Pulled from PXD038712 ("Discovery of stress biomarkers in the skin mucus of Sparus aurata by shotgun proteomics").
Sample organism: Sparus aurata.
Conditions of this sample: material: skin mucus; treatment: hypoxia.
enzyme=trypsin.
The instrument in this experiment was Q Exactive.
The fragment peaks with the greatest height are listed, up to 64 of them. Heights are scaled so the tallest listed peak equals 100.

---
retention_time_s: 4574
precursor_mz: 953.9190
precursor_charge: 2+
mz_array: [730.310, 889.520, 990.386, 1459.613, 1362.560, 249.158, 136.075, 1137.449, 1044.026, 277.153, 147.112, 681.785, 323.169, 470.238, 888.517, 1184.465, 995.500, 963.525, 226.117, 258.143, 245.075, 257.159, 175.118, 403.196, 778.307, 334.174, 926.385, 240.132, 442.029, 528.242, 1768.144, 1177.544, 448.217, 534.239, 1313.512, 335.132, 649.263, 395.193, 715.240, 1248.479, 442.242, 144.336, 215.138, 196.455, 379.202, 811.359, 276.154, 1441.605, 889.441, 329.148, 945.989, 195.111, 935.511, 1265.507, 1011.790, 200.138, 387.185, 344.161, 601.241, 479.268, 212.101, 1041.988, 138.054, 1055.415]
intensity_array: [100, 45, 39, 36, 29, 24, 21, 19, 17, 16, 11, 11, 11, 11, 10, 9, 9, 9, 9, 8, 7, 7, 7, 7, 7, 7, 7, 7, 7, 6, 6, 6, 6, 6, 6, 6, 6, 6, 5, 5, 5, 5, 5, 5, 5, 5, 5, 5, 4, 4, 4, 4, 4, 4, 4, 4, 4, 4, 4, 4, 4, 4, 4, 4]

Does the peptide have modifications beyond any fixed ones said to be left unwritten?
No, none.

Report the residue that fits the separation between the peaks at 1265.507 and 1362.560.
A gap of 97.053 fits proline (P), residue mass 97.053.

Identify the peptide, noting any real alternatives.
LYGNPPQFPDEDEEEK (0.99)

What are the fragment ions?
136.08: imm Y; 147.11: y1; 195.11: int PP; 212.10: int NP; 226.12: int PQ; 245.08: int DE; 249.16: a2; 258.14: y2-H2O; 276.15: y2; 277.15: b2; 323.17: int PPQ; 334.17: b3; 335.13: int YGN; 387.19: y3-H2O; 448.22: b4; 470.24: int PPQF; 528.24: b5-NH3; 534.24: y4; 649.26: y5; 681.79: y11^2; 715.24: int PDEDEE; 730.31: y12^2; 778.31: y6; 990.39: y8; 1137.45: y9; 1248.48: y10-NH3; 1265.51: y10; 1362.56: y11; 1441.61: y12-H2O; 1459.61: y12

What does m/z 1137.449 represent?
The peak at m/z 1137.449 belongs to y9, i.e. the last 9 residues (FPDEDEEEK), charge 1+.